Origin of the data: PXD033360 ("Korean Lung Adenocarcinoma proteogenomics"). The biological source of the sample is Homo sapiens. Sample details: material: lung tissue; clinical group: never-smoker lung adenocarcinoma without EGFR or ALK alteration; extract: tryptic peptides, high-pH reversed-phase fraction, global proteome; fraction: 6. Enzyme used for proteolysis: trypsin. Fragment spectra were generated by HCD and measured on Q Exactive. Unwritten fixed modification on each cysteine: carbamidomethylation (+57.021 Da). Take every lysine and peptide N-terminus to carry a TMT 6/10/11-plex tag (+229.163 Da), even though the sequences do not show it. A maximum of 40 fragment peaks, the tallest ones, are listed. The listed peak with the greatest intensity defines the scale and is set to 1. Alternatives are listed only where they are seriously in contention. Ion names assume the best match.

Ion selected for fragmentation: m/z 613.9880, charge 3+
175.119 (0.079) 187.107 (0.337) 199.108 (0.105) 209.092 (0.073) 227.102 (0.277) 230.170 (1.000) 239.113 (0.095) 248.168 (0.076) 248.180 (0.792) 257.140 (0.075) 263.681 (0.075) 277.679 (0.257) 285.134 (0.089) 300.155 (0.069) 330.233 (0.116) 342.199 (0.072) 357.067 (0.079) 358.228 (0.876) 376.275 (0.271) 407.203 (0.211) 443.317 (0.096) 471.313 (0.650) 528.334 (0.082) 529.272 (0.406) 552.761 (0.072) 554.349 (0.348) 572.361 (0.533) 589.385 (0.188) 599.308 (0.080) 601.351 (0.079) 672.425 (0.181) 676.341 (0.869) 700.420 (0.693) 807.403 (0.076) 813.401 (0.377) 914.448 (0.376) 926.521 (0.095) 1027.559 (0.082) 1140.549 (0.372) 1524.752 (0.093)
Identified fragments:
230.170: cleaved tag
358.228: b1
676.341: y6
700.420: b4
471.313: b2
572.361: b3
529.272: y5
813.401: y7
914.448: y8
1140.549: y10
554.349: b3-H2O
187.107: y2
227.102: internal PE
407.203: y7²⁺
672.425: a4
330.233: a1
199.108: internal PE-CO
443.317: a2
239.113: internal TH
926.521: b6
285.134: internal HF
1027.559: b7
257.140: internal HF-CO
209.092: internal PE-H2O
Candidates, best first:
1) QLTQPETHFGREPA (99%)
Formula: C78[13C]4H127N22[15N]O25
Calculated monoisotopic mass: 1838.9478 Da
Intensity explained: 77%
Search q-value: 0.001
Source protein: Drebrin-like protein (DBNL, Q9UJU6)
Location: 289-302
Observed mass: 1838.942 Da
Peptide ends: one end was not made by the enzyme